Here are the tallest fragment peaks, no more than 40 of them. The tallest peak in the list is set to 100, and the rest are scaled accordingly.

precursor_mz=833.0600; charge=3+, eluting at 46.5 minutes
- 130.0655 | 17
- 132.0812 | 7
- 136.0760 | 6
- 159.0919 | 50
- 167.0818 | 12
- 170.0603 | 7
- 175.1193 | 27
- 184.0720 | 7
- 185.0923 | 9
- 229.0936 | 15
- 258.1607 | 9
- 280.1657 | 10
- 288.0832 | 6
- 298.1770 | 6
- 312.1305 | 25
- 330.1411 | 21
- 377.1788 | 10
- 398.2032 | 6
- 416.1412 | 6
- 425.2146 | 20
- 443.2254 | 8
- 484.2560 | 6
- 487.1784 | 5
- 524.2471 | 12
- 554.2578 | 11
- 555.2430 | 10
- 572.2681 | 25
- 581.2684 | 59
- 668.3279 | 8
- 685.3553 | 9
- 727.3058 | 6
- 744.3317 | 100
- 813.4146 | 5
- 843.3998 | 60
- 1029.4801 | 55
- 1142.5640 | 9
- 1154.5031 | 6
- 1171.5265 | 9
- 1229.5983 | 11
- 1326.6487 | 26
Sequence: [+57.0215]-GNTIEIQGDDAPSLWVYGFSDR (prob. 0.60)
Precursor neutral mass: 2496.158 Da
Fragment ions:
- 130.0655 | 17 ?
- 132.0812 | 7 ?
- 136.0760 | 6 Y immonium
- 159.0919 | 50 W immonium
- 167.0818 | 12 PS-18 internal
- 170.0603 | 7 ?
- 175.1193 | 27 y1
- 184.0720 | 7 ?
- 185.0923 | 9 PS internal
- 229.0936 | 15 b2
- 258.1607 | 9 ?
- 280.1657 | 10 PSL-18 internal
- 288.0832 | 6 GDD internal
- 298.1770 | 6 PSL internal
- 312.1305 | 25 b3-18
- 330.1411 | 21 b3
- 377.1788 | 10 y3
- 398.2032 | 6 ?
- 416.1412 | 6 QGDD internal
- 425.2146 | 20 b4-18
- 443.2254 | 8 b4
- 484.2560 | 6 PSLW internal
- 487.1784 | 5 ?
- 524.2471 | 12 y4
- 554.2578 | 11 b5-18
- 555.2430 | 10 b5-17
- 572.2681 | 25 b5
- 581.2684 | 59 y5
- 668.3279 | 8 b6-17
- 685.3553 | 9 b6
- 727.3058 | 6 y6-17
- 744.3317 | 100 y6
- 813.4146 | 5 b7
- 843.3998 | 60 y7
- 1029.4801 | 55 y8
- 1142.5640 | 9 y9
- 1154.5031 | 6 b11-17
- 1171.5265 | 9 b11
- 1229.5983 | 11 y10
- 1326.6487 | 26 y11

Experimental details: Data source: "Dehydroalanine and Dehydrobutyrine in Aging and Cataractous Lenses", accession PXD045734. The sample comes from Homo sapiens. Conditions of this sample: material: lens fiber cells; extract: urea-insoluble fraction. Proteolysis: trypsin. For these measurements the instrument was Q Exactive and fragmentation was done by HCD.